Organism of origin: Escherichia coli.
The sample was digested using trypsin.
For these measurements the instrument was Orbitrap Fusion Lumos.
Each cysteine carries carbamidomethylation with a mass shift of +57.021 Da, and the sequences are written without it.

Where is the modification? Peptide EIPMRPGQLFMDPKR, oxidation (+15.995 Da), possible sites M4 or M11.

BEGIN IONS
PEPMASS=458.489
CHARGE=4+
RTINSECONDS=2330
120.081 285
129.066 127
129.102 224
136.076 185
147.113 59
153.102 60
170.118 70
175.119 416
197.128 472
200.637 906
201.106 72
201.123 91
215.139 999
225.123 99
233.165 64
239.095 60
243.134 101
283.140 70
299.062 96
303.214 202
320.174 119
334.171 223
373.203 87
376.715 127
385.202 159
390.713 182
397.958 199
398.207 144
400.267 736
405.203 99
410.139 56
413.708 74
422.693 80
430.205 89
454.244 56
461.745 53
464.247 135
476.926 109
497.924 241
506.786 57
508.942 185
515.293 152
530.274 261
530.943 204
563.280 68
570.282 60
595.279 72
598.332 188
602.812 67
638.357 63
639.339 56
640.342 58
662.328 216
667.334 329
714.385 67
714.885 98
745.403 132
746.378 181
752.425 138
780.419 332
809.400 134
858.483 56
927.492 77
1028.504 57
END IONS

The site turns out to be M11: EIPMRPGQLFM(ox)DPKR. The ion evidence from y6^2+ at 405.203, y5 at 662.328 and y6 at 809.400 matches a modified M11 and not a modification on M4.

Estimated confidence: 99%
Ions assigned: 175.119 [y1], 303.214 [y2], 400.267 [y3], 200.637 [y3^2+], 515.293 [y4], 662.328 [y5], 809.400 [y6], 405.203 [y6^2+], 461.745 [y7^2+], 602.812 [y10^2+], 454.244 [y11^3+], 746.378 [y12^2+], 497.924 [y12^3+], 530.274 [y13^3+], 397.958 [y13^4+], 243.134 [b2], 598.332 [y5-CH4SO], 745.403 [y6-CH4SO], 373.203 [y6-CH4SO^2+], 858.483 [y7-CH4SO], 714.385 [y12-CH4SO^2+], 225.123 [b2-H2O], 215.139 [a2], 283.140 [internal PGQ], 385.202 [internal PMR], 410.139 [internal FM(ox)D], 667.334 [internal PMRPGQ], 120.081 [immonium F], 398.207 [y13^4+ M+1], 714.885 [y12-CH4SO^2+ M+1]